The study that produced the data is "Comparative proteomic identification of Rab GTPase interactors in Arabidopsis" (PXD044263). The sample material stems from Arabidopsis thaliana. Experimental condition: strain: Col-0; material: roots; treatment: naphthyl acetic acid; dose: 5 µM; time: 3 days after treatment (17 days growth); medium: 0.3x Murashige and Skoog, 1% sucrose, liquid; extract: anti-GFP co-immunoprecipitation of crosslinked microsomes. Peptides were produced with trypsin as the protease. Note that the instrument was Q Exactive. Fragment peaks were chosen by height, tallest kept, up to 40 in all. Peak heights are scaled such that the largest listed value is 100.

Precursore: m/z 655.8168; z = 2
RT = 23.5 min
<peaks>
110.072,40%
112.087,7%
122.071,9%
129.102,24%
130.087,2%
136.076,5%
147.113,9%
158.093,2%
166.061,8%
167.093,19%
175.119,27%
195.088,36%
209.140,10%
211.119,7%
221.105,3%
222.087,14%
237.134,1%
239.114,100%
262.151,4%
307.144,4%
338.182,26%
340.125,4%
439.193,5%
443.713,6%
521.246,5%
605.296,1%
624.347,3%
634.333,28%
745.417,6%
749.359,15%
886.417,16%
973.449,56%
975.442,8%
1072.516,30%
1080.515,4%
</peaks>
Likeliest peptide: THVSHDIQMSR
P(correct): 99%
Formula: C53H87N19O18S | Intensity explained: 72% | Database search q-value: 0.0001
Assignments: 239.11 b2, 973.45 y8, 110.07 immonium H, 1072.52 y9, 634.33 y5, 175.12 y1, 338.18 b3, 886.42 y7, 749.36 y6, 209.14 internal-HV-28, 211.12 a2, 112.09 immonium R-17, 443.71 y7(2+), 521.25 y4, 439.19 internal-VSHD, 340.13 internal-SHD, 262.15 y2, 221.11 b2-18, 158.09 y1-17, 237.13 internal-HV, 605.30 y10(2+)